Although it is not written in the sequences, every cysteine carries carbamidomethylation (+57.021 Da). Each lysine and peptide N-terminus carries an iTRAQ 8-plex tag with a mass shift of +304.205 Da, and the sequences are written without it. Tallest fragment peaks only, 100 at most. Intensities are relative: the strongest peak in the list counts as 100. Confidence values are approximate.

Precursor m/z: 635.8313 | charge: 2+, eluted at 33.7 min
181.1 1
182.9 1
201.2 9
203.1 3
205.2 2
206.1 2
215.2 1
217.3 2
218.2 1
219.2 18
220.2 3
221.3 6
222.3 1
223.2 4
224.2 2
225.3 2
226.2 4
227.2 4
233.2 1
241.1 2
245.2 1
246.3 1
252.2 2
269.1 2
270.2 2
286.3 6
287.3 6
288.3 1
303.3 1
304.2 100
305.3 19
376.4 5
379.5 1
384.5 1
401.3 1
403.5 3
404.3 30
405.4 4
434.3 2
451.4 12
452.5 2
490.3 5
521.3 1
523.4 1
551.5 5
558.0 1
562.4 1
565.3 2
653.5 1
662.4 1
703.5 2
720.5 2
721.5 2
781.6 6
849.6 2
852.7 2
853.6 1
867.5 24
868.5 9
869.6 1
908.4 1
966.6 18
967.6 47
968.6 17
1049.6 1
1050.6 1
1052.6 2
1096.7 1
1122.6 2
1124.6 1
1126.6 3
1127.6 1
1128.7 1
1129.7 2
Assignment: VFTEADER, 0.98
Mods: only the fixed ones
Formula: C48[13C]7H87N14[15N]O19
Bond coverage: 4 of 7
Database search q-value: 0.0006
From protein: Phospholipase A-2-activating protein (Plaa, P54319)
Residues: 296-303
Observed mass: 1269.648 Da
Order not fixed by the main ion series: T3-E4, A5-D6, E7-R8
Peak identities: y2-H2O 286.3 | y2 304.2 | a1 376.4 | b1 404.3 | b1+i 405.4 | y4 490.3 | b2 551.5 | y6 720.5 | b4 781.6 | y7 867.5 | y7+i 868.5 | b6 967.6 | b6+i 968.6

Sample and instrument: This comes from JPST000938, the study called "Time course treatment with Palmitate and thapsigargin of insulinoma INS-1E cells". Sampled organism(s): Rattus rattus. Conditions of this sample: material: INS-1E insulinoma cells; strain: INS-1E. Digested with trypsin. Spectra were acquired by CID fragmentation; the instrument was LTQ Orbitrap Velos. Fragment m/z values are accurate only to about 0.5.